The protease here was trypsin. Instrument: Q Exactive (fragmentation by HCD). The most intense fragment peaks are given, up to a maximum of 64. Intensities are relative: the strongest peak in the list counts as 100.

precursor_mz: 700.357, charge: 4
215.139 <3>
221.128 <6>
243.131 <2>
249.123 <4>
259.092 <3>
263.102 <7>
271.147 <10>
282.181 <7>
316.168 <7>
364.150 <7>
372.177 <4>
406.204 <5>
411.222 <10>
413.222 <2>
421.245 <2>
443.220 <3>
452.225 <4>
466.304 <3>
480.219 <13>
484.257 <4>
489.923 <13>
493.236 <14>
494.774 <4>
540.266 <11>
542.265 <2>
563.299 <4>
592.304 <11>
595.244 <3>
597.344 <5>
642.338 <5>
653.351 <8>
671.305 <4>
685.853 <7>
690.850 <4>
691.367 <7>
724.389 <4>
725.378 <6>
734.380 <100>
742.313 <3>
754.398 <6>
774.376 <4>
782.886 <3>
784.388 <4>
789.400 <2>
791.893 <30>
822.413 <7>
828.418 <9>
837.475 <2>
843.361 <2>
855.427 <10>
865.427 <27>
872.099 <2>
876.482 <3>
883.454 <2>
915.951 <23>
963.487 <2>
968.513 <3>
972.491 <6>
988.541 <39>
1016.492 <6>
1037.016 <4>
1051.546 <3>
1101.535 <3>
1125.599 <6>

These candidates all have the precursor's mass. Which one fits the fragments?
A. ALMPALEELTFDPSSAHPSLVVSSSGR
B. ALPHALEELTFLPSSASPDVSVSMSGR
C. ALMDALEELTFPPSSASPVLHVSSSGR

Candidate A. Count the b and y ions that match: 26 for A, 3 for B and 12 for C.

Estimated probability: 99%
Assigned peaks:
- 406.204: y4
- 493.236: y5
- 592.304: y6
- 691.367: y7
- 988.541: y10
- 494.774: y10++
- 1125.599: y11
- 563.299: y11++
- 642.338: y13++
- 685.853: y14++
- 734.380: y15++
- 489.923: y15+++
- 791.893: y16++
- 865.427: y17++
- 915.951: y18++
- 972.491: y19++
- 1037.016: y20++
- 1101.535: y21++
- 828.418: y24+++
- 872.099: y25+++
- 316.168: b3
- 413.222: b4
- 484.257: b5
- 597.344: b6
- 855.427: b8
- 968.513: b9
- 725.378: y15-H2O++
- 782.886: y16-H2O++
- 963.487: y19-H2O++
- 1051.546: b10-H2O
- 215.139: int(LT)
- 221.128: int(TF-CO)
- 243.131: int(LE)
- 249.123: int(TF)
- 259.092: int(EE)
- 263.102: int(FD)
- 282.181: int(PAL)
- 364.150: int(TFD)
- 372.177: int(LEE)
- 411.222: int(PALE)
- 480.219: int(PSSAH)
- 540.266: int(PALEE)
- 653.351: int(PALEEL)